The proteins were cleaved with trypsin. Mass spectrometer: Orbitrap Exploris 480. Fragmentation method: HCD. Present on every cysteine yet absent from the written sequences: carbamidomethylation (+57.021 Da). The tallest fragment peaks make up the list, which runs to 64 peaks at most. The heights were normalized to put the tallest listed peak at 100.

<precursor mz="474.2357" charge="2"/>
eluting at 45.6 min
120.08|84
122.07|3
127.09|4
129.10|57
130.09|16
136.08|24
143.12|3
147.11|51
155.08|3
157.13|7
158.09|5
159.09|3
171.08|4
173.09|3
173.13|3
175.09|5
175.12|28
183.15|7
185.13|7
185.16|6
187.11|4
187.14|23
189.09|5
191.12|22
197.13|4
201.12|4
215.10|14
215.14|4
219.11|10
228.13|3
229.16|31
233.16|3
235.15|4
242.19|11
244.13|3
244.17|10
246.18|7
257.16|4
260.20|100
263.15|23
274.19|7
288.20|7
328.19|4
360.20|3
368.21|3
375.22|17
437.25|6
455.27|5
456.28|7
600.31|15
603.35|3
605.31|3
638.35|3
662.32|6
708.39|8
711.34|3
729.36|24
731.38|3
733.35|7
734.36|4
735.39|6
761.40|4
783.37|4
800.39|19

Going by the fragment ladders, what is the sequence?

The 2+ precursor ion, m/z 474.2357, has neutral mass 946.457 Da.

y fragments, read from the C-terminus, starting with one water and one proton (19.018):
y1 175.12: +156.10 = R
y2 274.19: +99.07 = V
y3 437.25: +163.06 = Y
y4 600.31: +163.06 = Y
y5 729.36: +129.05 = E
y6 800.39: +71.03 = A
Intact peptide (MH+) less the final y ion: 147.07 = F

Assigned peptide FAEYYVR, theoretical mass 946.455 Da.

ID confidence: 0.99
Matched peaks: 120.08 is imm(F); 136.08 is imm(Y); 158.09 is y1-NH3; 175.12 is y1; 191.12 is a2; 219.11 is b2; 257.16 is y2-NH3; 274.19 is y2; 437.25 is y3; 600.31 is y4; 711.34 is y5-H2O; 729.36 is y5; 783.37 is y6-NH3; 800.39 is y6